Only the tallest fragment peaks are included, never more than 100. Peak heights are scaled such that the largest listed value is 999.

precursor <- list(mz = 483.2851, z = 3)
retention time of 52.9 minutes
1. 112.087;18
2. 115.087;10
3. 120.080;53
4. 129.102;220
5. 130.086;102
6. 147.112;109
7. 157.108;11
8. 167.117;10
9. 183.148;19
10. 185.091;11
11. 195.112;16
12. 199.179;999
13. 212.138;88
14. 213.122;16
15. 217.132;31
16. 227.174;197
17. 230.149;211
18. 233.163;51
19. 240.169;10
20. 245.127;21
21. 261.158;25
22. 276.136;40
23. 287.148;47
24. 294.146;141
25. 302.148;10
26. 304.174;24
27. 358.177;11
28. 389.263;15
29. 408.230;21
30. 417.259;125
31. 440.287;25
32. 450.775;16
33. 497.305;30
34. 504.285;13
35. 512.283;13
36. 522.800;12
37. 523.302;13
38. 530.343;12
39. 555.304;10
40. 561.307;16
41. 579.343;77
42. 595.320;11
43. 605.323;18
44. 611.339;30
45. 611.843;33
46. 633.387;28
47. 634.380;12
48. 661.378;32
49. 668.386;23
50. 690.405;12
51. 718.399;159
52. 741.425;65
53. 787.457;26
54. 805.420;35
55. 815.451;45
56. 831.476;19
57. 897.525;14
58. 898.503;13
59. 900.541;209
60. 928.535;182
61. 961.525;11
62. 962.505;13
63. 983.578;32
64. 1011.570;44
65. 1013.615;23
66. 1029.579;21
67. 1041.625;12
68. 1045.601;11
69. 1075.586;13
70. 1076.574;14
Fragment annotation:
* 147.11 = y1 +K
* 294.15 = y2 +M(ox)
* 504.29 = y4 +PI
* 561.31 = y5 +G
* 805.42 = y7 +PF
* 961.53 = y8 +R
* 611.34 = y10^2+ +LF
* 227.17 = b2 +LI
* 1041.63 = b9
* 129.10 = y1-18
* 130.09 = y1-17
* 230.15 = y2-64
* 276.14 = y2-18
* 440.29 = y4-64
* 497.31 = y5-64
* 741.43 = y7-64
* 897.53 = y8-64
* 579.34 = y10-64^2+
* 199.18 = a2
* 217.13 = int PF-28
* 233.16 = int LF-28
* 245.13 = int PF
* 261.16 = int LF
* 302.15 = int PFG
* 304.17 = int FR
* 358.18 = int PIM(ox)
* 417.26 = int LFR
* 512.28 = int PFGPI
* 530.34 = int ILFR
* 112.09 = R-17 immonium
* 120.08 = F immonium
* 611.84 = y10^2+ isotope
Sequences that fit:
1. LILFRPFGPIM(ox)K (prob. 0.99)
Chemical formula: C71H114N16O14S; Calculated monoisotopic mass: 1446.8421 Da; Matched intensity: 68%; Source protein: Chondroitin sulfate N-acetylgalactosaminyltransferase 1 (CSGALNACT1, Q8TDX6); Precursor neutral mass: 1446.833 Da

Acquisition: Derived from Homo sapiens. Proteolysis: trypsin. Note that fragmentation was by HCD.